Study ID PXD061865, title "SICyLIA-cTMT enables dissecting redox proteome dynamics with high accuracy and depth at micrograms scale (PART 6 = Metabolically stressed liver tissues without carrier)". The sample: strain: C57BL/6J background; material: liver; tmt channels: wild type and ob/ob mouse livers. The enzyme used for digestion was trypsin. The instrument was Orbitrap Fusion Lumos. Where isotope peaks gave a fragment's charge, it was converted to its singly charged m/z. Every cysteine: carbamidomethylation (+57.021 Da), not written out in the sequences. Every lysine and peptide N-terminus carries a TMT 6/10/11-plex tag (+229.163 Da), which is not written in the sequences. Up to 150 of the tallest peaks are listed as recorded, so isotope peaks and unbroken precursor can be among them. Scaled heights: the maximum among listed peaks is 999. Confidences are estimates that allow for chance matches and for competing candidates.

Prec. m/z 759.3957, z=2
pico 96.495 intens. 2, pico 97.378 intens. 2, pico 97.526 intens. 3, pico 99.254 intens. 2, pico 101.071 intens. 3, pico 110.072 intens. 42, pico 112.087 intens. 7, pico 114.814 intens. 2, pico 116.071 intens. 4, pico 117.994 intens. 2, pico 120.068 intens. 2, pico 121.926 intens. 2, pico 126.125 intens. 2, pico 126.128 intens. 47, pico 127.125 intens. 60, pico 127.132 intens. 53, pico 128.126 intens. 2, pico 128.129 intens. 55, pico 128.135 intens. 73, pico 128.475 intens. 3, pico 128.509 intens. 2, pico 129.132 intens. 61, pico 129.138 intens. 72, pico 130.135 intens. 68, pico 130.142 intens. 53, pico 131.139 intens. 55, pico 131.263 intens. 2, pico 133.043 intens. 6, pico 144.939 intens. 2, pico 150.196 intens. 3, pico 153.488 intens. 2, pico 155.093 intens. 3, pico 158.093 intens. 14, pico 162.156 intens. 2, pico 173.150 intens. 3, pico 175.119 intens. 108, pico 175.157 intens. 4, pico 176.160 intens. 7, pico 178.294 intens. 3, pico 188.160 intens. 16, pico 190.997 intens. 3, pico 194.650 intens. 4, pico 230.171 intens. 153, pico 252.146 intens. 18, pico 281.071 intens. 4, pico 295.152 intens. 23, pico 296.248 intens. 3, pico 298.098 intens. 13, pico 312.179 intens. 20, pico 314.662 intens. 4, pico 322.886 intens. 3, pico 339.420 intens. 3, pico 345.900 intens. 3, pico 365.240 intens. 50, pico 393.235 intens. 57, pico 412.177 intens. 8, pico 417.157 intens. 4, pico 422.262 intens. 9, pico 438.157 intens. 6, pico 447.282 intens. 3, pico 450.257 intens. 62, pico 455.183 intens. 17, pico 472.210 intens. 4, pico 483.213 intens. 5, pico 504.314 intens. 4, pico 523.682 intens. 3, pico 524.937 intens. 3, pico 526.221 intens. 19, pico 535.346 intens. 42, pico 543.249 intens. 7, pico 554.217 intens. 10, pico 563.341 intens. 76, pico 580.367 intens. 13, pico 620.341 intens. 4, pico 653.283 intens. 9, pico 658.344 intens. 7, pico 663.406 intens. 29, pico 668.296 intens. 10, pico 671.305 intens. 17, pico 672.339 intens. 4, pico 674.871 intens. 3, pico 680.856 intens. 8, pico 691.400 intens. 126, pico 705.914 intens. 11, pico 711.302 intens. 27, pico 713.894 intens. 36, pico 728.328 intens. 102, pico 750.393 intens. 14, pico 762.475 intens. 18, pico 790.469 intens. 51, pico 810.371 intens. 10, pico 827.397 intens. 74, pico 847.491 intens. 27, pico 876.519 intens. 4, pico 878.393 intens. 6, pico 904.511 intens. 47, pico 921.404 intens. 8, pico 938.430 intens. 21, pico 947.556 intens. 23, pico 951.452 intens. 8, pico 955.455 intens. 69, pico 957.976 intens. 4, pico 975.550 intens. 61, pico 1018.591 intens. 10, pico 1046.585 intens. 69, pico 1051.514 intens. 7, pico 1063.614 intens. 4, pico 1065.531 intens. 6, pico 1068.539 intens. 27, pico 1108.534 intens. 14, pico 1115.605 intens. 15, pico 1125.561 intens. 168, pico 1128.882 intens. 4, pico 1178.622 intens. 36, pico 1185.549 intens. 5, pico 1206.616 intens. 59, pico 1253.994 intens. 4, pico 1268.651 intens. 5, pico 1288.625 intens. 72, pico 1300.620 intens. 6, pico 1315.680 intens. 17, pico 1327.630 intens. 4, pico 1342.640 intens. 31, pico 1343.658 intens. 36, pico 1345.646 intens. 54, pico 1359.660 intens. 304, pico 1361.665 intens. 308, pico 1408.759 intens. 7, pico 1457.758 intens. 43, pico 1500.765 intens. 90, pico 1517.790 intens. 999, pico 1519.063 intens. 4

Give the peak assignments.
* 175.119 = y1 +R
* 312.179 = y2 +H
* 472.210 = y3 +C
* 543.249 = y4 +A
* 671.305 = y6 +GA
* 728.328 = y7 +G
* 827.397 = y8 +V
* 955.455 = y9 +Q
* 1068.539 = y10 +L
* 1125.561 = y11 +G
* 393.235 = b1 +Y
* 450.257 = b2 +G
* 563.341 = b3 +L
* 691.400 = b4 +Q
* 790.469 = b5 +V
* 847.491 = b6 +G
* 904.511 = b7 +G
* 975.550 = b8 +A
* 1046.585 = b9 +A
* 1206.616 = b10 +C
* 672.339 = b11(2+) +H
* 158.093 = y1-17
* 295.152 = y2-17
* 455.183 = y3-17
* 526.221 = y4-17
* 711.302 = y7-17
* 810.371 = y8-17
* 938.430 = y9-17
* 1051.514 = y10-17
* 1108.534 = y11-17
* 365.240 = a1
* 422.262 = a2
* 535.346 = a3
* 663.406 = a4
* 762.475 = a5
* 876.519 = a7
* 947.556 = a8
* 1018.591 = a9
* 1178.622 = a10
* 750.393 = precursor-18(2+)
* 1517.790 = precursor
* 298.098 = CH internal
* 101.071 = immonium Q
* 110.072 = immonium H
* 112.087 = immonium R-17
* 133.043 = immonium C(cam)
* 230.171 = cleaved tag
* 126.125 = tag reporter
* 126.128 = tag reporter
* 127.125 = tag reporter
* 127.132 = tag reporter
* 128.126 = tag reporter
* 128.129 = tag reporter
* 128.135 = tag reporter
* 129.132 = tag reporter
* 129.138 = tag reporter
* 130.135 = tag reporter
* 130.142 = tag reporter
* 131.139 = tag reporter

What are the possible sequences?
* YGLQVGGAACHR, probability 99%

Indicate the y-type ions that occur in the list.
y1, y2, y3, y4, y6, y7, y8, y9, y10 and y11.

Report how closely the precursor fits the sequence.
Expected m/z 759.3959; deviation -0.2 ppm.